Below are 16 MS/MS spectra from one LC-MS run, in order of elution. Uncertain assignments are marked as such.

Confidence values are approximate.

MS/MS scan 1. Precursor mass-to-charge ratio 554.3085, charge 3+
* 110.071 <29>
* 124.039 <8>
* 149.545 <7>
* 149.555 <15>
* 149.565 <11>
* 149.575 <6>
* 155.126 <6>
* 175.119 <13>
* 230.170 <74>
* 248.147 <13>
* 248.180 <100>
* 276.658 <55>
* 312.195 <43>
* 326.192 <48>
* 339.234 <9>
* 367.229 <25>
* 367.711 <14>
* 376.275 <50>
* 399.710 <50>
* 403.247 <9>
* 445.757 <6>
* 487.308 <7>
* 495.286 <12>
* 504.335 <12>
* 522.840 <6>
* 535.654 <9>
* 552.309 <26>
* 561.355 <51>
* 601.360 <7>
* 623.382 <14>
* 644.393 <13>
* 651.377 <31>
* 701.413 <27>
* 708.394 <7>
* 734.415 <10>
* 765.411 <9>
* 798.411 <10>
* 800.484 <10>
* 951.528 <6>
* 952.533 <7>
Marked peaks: 110.07 (imm(H)), 230.17 (whole tag), 248.15 (b2^2), 276.66 (b3^2), 326.19 (b4^2), 339.23 (a1), 367.23 (b1), 376.28 (y1), 487.31 (y2-NH3), 495.29 (b2), 504.34 (y2), 552.31 (b3), 561.36 (y3), 623.38 (a4), 644.39 (y4-CH4SO), 651.38 (b4), 701.41 (y5-CH4SO), 708.39 (y4), 765.41 (y5)
Suggested sequence: [TMT6plex]-HQGVMIGM[Oxidation]GQK[TMT6plex] selected as M+1 (prob. 60%) / [TMT6plex]-HQGVM[Oxidation]IGMGQK[TMT6plex] selected as M+1 (prob. 40%)
The fragments leave the site open.
Protein match: Beta-actin (A0A8D1GTY1) | Species: Sus scrofa | Observed mass: 1659.904 Da (M+1 peak)

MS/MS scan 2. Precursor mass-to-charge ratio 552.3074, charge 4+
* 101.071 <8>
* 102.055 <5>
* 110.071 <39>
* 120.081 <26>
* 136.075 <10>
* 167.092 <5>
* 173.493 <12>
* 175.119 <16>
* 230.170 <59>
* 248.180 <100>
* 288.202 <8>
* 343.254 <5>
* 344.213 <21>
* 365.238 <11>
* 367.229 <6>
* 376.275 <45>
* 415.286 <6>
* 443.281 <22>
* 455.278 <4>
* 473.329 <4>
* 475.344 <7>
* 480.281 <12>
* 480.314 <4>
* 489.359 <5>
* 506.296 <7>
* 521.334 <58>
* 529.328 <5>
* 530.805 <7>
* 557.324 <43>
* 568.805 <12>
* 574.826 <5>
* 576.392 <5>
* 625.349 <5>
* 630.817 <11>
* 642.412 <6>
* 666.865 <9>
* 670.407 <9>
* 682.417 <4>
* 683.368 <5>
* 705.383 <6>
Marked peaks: 101.07 (imm(Q)), 102.06 (imm(E)), 230.17 (whole tag), 344.21 (y4-NH3^2), 376.28 (y1), 489.36 (y2), 576.39 (y3), 630.82 (b9^2)
Suggested sequence: [TMT6plex]-RLEDASETELQQSIK[TMT6plex] selected as M+1 (prob. 55%)
Observed mass: 2205.200 Da (M+1 peak)

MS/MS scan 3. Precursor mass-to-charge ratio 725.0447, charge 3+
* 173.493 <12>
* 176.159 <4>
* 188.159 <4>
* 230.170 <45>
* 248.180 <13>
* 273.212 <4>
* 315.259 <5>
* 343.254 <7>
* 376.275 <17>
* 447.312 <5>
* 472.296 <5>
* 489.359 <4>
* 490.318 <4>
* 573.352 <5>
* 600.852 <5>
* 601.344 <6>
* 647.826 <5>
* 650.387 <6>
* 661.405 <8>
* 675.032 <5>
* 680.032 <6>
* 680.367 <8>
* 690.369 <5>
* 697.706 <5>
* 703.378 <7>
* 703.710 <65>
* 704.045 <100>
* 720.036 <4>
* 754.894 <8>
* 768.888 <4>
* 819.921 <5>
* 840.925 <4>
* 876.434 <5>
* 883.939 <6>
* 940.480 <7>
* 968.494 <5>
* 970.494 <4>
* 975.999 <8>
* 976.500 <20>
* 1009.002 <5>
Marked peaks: 230.17 (whole tag), 315.26 (a1), 343.25 (b1), 472.30 (b2), 573.35 (a3), 601.34 (b3), 970.49 (y9)
Suggested sequence: [TMT6plex]-LEEGSLSQEPGPELQSSR selected as M+1 (prob. 25%)
Observed mass: 2172.112 Da (M+1 peak)

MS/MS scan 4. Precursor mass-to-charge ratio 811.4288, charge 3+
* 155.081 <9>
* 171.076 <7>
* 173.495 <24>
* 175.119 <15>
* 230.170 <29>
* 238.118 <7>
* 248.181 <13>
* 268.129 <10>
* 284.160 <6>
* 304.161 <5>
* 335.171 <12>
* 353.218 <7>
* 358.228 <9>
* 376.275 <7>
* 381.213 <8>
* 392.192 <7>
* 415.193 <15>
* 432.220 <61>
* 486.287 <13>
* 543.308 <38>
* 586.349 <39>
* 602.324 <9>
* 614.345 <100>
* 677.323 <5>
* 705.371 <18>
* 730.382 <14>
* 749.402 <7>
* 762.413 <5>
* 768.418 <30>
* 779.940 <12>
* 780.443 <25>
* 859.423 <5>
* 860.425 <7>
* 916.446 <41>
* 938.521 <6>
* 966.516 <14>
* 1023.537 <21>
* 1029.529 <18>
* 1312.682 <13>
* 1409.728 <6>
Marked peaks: 155.08 (PG internal), 171.08 (P[Oxidation]G internal), 175.12 (y1), 230.17 (whole tag), 268.13 (GPP[Oxidation] internal), 284.16 (P[Oxidation]GL internal), 358.23 (b2), 381.21 (PP[Oxidation]GL internal), 415.19 (y4-NH3), 432.22 (y4), 486.29 (b3), 543.31 (b4), 586.35 (a5), 602.32 (y6), 614.35 (b5), 705.37 (y14^2), 730.38 (y7), 768.42 (b7), 859.42 (y8), 916.45 (y9), 938.52 (a9), 966.52 (b9), 1023.54 (b10), 1029.53 (y10), 1312.68 (y13), 1409.73 (y14)
Suggested sequence: [TMT6plex]-GAQGAPGPTGPP[Oxidation]GLIGEQGIP[Oxidation]GSR (prob. 70%)
Observed mass: 2431.265 Da

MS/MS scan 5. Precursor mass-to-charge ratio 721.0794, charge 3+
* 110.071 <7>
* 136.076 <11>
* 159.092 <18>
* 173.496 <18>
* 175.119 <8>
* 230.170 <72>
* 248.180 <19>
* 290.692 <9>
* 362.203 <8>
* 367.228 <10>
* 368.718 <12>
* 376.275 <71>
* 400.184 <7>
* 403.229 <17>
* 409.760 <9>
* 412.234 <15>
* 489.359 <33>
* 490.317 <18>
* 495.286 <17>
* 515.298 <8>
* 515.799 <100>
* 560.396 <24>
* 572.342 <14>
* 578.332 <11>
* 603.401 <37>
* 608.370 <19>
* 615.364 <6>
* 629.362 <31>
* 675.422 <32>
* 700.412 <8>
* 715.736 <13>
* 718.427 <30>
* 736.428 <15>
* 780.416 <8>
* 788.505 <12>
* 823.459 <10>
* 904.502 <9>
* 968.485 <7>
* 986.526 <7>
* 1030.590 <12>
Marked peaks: 159.09 (imm(W)), 230.17 (whole tag), 376.28 (y1), 409.76 (b4^2), 489.36 (y2), 515.80 (b6^2), 572.34 (b7^2), 603.40 (y3), 629.36 (b8^2), 718.43 (y4), 904.50 (y5), 1030.59 (b6)
Suggested sequence: [TMT6plex]-K[TMT6plex]SSGPDLNWN[Deamidated]NLK[TMT6plex] (prob. 98%)
Mass error: +0.7 ppm | Backbone bonds with an ion: 8 of 12 | Observed mass: 2160.216 Da

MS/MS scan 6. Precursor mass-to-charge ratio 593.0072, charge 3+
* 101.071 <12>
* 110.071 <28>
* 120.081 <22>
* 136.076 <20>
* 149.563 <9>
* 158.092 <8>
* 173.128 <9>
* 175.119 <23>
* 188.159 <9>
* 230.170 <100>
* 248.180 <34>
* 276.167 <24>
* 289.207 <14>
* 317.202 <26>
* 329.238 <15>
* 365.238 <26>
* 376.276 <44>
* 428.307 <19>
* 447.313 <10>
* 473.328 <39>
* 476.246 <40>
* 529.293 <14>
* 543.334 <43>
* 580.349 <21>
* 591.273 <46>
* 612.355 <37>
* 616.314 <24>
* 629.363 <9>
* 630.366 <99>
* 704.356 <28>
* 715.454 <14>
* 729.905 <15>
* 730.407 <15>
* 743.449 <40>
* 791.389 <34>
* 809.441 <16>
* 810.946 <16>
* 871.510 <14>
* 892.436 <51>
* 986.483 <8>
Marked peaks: 110.07 (imm(H)), 120.08 (imm(F)), 230.17 (whole tag), 376.28 (y1), 616.31 (y8-NH3^2)
Suggested sequence: [TMT6plex]-TVVTGIEMFH[Carbamidomethyl]K[TMT6plex] (prob. 25%)
Observed mass: 1776.000 Da

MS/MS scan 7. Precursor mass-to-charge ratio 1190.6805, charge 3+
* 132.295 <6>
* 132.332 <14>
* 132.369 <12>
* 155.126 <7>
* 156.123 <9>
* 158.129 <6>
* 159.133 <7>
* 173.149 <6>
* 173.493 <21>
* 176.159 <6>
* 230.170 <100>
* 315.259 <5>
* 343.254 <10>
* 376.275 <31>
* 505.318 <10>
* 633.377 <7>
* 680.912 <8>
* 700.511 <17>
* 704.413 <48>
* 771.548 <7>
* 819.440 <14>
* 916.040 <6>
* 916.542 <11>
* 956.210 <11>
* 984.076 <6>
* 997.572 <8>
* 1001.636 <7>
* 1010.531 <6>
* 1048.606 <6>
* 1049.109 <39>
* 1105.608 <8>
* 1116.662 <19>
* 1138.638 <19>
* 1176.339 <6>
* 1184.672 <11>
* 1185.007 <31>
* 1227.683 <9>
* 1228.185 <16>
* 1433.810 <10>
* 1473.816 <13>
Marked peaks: 230.17 (whole tag), 376.28 (y1), 984.08 (y13^2), 1048.61 (y14^2), 1049.11 (y14^2 M+1), 1184.67 (precursor-NH3^3), 1185.01 (precursor-NH3^3 M+1), 1227.68 (y18^2), 1228.19 (y18^2 M+1), 1473.82 (b13)
Suggested sequence: [TMT6plex]-TLEATISGLTAGEEYIFRVAAINEK[TMT6plex]GK[TMT6plex] selected as M+1 (prob. 60%)
Observed mass: 3569.020 Da (M+1 peak)

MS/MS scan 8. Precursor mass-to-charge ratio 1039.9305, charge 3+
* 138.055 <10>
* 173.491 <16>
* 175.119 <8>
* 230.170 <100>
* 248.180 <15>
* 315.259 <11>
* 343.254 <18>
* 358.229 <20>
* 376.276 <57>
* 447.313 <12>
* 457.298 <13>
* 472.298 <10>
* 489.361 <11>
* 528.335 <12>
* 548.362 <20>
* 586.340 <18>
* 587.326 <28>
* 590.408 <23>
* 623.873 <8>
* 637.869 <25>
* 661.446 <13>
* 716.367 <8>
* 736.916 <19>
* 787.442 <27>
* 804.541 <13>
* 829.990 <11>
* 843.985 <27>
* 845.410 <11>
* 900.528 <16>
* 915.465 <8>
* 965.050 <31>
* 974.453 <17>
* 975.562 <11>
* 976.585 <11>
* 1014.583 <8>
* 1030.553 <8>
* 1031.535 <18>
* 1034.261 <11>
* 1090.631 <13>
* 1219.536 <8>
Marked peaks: 230.17 (whole tag), 358.23 (b1), 376.28 (y1), 457.30 (b2), 489.36 (y2), 528.34 (b3), 590.41 (y3), 804.54 (y5), 843.99 (b11^2), 900.53 (b12^2), 965.05 (b13^2), 976.59 (y7), 1014.58 (b14^2), 1034.26 (precursor-NH3^3), 1090.63 (y8)
Suggested sequence: [TMT6plex]-QVANM[Carbamidomethyl]TK[TMT6plex]PTTVIEVNGDTITIK[TMT6plex] (prob. 70%)
Observed mass: 3116.770 Da

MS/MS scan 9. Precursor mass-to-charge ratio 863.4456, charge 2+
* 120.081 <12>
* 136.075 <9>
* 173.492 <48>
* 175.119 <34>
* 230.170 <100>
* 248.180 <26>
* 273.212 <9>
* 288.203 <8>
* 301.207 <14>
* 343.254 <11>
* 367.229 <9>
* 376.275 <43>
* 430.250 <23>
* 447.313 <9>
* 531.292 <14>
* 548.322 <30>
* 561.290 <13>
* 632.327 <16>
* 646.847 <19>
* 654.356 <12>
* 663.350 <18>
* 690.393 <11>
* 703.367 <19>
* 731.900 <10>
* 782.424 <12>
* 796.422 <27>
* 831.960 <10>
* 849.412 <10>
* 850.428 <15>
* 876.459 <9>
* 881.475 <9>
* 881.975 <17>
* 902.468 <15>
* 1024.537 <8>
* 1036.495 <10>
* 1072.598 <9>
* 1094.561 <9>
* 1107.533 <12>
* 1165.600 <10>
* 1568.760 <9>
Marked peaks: 120.08 (imm(F)), 136.08 (imm(Y)), 175.12 (y1), 230.17 (whole tag), 273.21 (a1), 288.20 (y2), 301.21 (b1), 430.25 (b2), 531.29 (y4-NH3), 548.32 (y4), 561.29 (b3), 632.33 (b4), 690.39 (y6), 703.37 (b5), 850.43 (b6), 876.46 (y8), 1036.50 (b8), 1094.56 (y10), 1107.53 (b9), 1165.60 (y11)
Suggested sequence: [TMT6plex]-AEMAAFGEAAPYLR (prob. 99%)
Mass error: +0.4 ppm | Backbone bonds with an ion: 11 of 13 | Observed mass: 1724.877 Da

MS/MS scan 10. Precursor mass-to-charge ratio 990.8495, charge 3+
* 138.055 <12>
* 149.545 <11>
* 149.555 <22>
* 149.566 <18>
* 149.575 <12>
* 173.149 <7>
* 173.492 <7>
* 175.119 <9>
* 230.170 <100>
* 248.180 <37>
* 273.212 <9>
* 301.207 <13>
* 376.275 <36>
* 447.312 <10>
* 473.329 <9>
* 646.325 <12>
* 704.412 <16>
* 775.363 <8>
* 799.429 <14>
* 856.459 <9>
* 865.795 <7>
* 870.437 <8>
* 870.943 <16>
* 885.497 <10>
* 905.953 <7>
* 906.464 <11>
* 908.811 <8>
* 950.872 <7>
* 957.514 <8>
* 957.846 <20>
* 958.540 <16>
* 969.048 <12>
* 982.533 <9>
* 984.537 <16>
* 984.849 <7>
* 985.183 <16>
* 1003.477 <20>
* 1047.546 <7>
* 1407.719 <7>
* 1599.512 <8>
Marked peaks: 230.17 (whole tag), 273.21 (a1), 301.21 (b1), 376.28 (y1), 646.33 (b4), 704.41 (y4), 775.36 (b5), 870.44 (b11^2), 870.94 (b11^2 M+1), 905.95 (b12^2), 984.54 (y12^2), 984.85 (precursor-H2O^3), 985.18 (precursor-NH3^3), 1003.48 (b7), 1047.55 (y6)
Suggested sequence: [TMT6plex]-ATEDELDK[TMT6plex]YSEALK[Succinyl]DAQEK[TMT6plex] (prob. 80%)
Observed mass: 2969.527 Da

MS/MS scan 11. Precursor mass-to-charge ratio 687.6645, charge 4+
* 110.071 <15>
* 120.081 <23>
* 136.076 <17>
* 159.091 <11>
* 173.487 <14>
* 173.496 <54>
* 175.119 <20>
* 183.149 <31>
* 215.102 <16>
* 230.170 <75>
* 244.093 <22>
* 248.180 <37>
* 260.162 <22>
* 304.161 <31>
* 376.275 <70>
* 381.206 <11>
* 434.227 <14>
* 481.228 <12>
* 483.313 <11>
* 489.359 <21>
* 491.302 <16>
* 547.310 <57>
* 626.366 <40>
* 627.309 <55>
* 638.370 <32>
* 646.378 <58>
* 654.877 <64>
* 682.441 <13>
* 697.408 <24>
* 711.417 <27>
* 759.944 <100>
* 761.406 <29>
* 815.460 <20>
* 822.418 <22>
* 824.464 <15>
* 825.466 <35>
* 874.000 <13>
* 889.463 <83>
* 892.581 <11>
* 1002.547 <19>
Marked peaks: 120.08 (imm(F)), 175.12 (y1), 230.17 (whole tag), 304.16 (y2), 646.38 (y9-NH3^2), 654.88 (y9^2), 711.42 (y10^2), 1002.55 (b7)
Suggested sequence: [TMT6plex]-TIQEGPFLPLLSLFRK[TMT6plex]SGER selected as M+1 (prob. 40%) / [TMT6plex]-RLATLLGLQAPPTRIGLINDMVR (prob. 10%)
Different peptides fit this precursor.
Observed mass: 2746.629 Da (M+1 peak)

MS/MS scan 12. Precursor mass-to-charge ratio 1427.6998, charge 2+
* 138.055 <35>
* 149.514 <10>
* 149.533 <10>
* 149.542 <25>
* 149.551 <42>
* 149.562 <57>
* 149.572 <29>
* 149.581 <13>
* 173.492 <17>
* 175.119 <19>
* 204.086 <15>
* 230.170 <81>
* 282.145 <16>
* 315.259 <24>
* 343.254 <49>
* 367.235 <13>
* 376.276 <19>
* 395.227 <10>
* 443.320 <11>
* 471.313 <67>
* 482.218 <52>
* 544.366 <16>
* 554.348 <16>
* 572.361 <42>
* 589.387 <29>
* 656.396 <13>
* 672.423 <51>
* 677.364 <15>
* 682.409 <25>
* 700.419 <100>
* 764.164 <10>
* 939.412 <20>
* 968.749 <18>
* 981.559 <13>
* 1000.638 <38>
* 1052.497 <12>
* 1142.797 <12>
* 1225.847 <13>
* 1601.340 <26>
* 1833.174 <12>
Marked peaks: 175.12 (y1), 230.17 (whole tag), 282.15 (PPS internal), 315.26 (a1), 343.25 (b1), 395.23 (PPSL internal), 443.32 (a2), 471.31 (b2), 482.22 (y3), 544.37 (a3), 554.35 (b3-H2O), 572.36 (b3), 672.42 (a4), 682.41 (b4-H2O), 700.42 (b4), 981.56 (b7)
Suggested sequence: [TMT6plex]-LQTQPPSLPGQPPMYSGTFDC[Carbamidomethyl]FR selected as M+1 (prob. 90%)
Backbone bonds with an ion: 7 of 22 | Protein match: Mitochondrial carnitine/acylcarnitine carrier protein (SLC25A20, A0A8D1QS37) | Species: Sus scrofa | Observed mass: 2853.385 Da (M+1 peak)

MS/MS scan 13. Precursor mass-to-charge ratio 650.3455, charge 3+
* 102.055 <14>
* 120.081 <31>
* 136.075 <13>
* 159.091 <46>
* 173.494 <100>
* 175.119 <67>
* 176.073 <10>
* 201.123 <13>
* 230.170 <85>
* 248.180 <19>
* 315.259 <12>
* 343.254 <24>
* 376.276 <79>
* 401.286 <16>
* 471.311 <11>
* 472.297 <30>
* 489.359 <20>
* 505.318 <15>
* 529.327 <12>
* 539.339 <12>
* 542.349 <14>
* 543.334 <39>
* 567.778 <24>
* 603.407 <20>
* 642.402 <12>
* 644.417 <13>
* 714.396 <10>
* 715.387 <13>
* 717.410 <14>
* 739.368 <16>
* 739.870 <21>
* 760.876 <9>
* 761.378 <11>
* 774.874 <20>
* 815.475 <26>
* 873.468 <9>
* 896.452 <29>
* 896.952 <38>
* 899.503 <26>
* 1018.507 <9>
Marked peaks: 102.06 (imm(E)), 159.09 (imm(W)), 175.12 (y1), 230.17 (whole tag), 315.26 (a1), 343.25 (b1), 401.29 (y3), 472.30 (b2), 543.33 (b3), 739.37 (y12^2), 739.87 (y12^2 M+1), 815.48 (y6)
Suggested sequence: [TMT6plex]-LEAPVEEDVWEILR and a sodium ion in place of a proton (+21.982 Da), position not fixed by the fragments (prob. 40%)
Observed mass: 1948.015 Da

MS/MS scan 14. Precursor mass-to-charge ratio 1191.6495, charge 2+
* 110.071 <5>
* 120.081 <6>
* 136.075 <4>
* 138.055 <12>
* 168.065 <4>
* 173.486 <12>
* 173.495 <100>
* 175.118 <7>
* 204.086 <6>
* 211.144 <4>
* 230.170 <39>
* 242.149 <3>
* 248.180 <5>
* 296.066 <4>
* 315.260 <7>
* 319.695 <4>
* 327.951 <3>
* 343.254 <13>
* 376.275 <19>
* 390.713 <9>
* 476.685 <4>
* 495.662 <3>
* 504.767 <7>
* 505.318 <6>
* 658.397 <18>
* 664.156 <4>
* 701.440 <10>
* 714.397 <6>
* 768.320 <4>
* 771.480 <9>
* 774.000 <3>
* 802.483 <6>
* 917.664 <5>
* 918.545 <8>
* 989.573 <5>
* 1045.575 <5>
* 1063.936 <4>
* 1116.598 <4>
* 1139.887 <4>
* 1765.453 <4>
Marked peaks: 120.08 (imm(F)), 136.08 (imm(Y)), 230.17 (whole tag), 315.26 (a1), 343.25 (b1), 376.28 (y1), 505.32 (y2), 658.40 (b4), 701.44 (y4), 771.48 (b5), 802.48 (y5), 918.55 (b6), 989.57 (b7), 1045.58 (y8), 1116.60 (y9)
Suggested sequence: [TMT6plex]-LLSN[Deamidated]LFANYAGADTPVEK[TMT6plex] (prob. 95%)
Mass error: -1.7 ppm | Backbone bonds with an ion: 11 of 17 | Observed mass: 2381.284 Da

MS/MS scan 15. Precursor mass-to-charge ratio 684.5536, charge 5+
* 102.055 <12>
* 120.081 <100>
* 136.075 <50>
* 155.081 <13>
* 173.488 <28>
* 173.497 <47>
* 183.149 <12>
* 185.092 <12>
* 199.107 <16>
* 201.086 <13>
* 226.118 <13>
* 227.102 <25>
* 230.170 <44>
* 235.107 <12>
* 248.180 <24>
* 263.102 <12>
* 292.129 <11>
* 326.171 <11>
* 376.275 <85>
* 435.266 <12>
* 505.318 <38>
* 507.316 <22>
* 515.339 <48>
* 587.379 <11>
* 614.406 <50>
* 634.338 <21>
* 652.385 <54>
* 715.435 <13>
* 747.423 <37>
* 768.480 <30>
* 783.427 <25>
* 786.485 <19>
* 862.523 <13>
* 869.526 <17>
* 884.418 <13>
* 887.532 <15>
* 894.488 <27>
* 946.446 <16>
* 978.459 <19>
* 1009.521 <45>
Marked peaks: 102.06 (imm(E)), 120.08 (imm(F)), 136.08 (imm(Y)), 155.08 (GP internal), 199.11 (TP internal), 201.09 (EA internal), 226.12 (QP internal), 227.10 (PE internal), 230.17 (whole tag), 235.11 (FD-CO internal), 263.10 (FD internal), 292.13 (YQ internal), 326.17 (PVE internal), 376.28 (y1), 505.32 (y2), 515.34 (b3), 614.41 (b4), 652.39 (y3), 768.48 (b6-H2O), 783.43 (y4), 786.49 (b6), 869.53 (b7-H2O), 887.53 (b7), 946.45 (y13-H2O^2), 1009.52 (y6)
Suggested sequence: [TMT6plex]-VSVVATTPAGPVEAFDFAEYQPEMFEK[TMT6plex] selected as M+1 (prob. 90%)
Backbone bonds with an ion: 9 of 26 | Observed mass: 3417.732 Da (M+1 peak)

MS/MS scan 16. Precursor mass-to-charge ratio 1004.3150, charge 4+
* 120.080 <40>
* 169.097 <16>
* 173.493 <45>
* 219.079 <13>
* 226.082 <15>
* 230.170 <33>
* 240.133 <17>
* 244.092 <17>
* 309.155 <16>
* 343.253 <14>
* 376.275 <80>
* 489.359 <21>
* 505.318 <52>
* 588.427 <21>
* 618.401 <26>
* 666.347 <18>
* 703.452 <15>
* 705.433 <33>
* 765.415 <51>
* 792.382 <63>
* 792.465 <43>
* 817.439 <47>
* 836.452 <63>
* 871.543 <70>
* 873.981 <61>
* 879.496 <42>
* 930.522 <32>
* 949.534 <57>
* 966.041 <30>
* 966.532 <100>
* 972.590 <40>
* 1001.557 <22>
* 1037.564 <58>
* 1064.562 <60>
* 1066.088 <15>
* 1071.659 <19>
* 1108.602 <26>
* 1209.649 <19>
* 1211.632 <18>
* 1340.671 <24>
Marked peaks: 230.17 (whole tag), 240.13 (PAA internal), 343.25 (b1), 376.28 (y1), 489.36 (y2), 588.43 (y3), 703.45 (y4), 817.44 (b14^2), 871.54 (y6), 873.98 (b15^2), 930.52 (b16^2), 966.04 (b17^2), 972.59 (y7), 1001.56 (b18^2), 1071.66 (y8)
Suggested sequence: [TMT6plex]-LLLADEN[Deamidated]GHVGGLNLLAAGAM[Oxidation]AGVPAASLVTPADVIK[TMT6plex] (prob. 60%) / [TMT6plex]-LLLADEN[Deamidated]GHVGGLNLLAAGAMAGVP[Oxidation]AASLVTPADVIK[TMT6plex] (prob. 15%) / [TMT6plex]-LLLADENGHVGGLN[Deamidated]LLAAGAM[Oxidation]AGVPAASLVTPADVIK[TMT6plex] (prob. 5%)
The fragments leave the site open.
Observed mass: 4013.231 Da

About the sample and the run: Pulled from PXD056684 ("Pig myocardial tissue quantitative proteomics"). The sample under study is from Sus scrofa domesticus. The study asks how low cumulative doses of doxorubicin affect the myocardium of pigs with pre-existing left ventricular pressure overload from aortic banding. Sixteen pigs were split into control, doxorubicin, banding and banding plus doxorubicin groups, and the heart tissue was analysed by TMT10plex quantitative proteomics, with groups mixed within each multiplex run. Recorded for this sample: strain: Large White; material: myocardial tissue. The protease used was trypsin. The spectra come from Orbitrap Fusion, and fragmentation was by HCD.